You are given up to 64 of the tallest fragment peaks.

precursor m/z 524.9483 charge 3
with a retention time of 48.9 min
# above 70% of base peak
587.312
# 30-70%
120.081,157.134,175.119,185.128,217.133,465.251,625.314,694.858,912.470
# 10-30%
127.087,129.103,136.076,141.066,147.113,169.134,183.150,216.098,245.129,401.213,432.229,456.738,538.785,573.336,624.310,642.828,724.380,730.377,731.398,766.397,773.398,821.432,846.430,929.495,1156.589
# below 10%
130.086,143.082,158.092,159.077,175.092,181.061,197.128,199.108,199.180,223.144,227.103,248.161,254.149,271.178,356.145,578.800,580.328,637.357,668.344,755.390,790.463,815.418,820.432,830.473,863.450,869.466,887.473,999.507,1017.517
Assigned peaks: y(1) (175.119), y(3) (401.213), y(7) (929.495), y(7)^2+ (465.251), y(8)^2+ (538.785), y(9)^2+ (587.312), y(11)^2+ (694.858), y(12)^2+ (730.377), b(2) (185.128), y(1)-NH3 (158.092), y(5)-NH3 (668.344), y(6)-NH3 (815.418), y(7)-NH3 (912.470), y(7)-NH3^2+ (456.738), y(9)-NH3 (1156.589), y(9)-NH3^2+ (578.800), y(10)-NH3^2+ (642.828), b(3)-H2O (254.149), a(2) (157.134), int AS-H2O (141.066), int AS (159.077), int PE-CO (199.108), int SQ (216.098), int PF-CO (217.133), int PE (227.103), int PF (245.129), imm(F) (120.081)
Possible peptides:
#1 LASQPFPFQRPER [0.99]
Monoisotopic mass: 1571.8209 Da; Mass error: +1.4 ppm; Share of listed intensity explained: 60%; Backbone bonds with an ion: 7 of 12; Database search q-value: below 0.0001; Protein's organism: Mus musculus; Observed mass: 1571.823 Da

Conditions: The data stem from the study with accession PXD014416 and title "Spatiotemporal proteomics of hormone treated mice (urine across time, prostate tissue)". Sample species: Mus musculus. Urine: 3 kDa filter, urea in-solution trypsin digestion, C18 desalting. Prostate: SDS/deoxycholate homogenization, 30 kDa filter-aided trypsin digestion, SCX and C18 cleanup. NanoLC C18, Q Exactive HF, top-15 DDA HCD, label-free. Sample details: material: prostate; treatment: untreated; time: 8 weeks. The proteins were cleaved with trypsin. For these spectra the fragmentation method was HCD.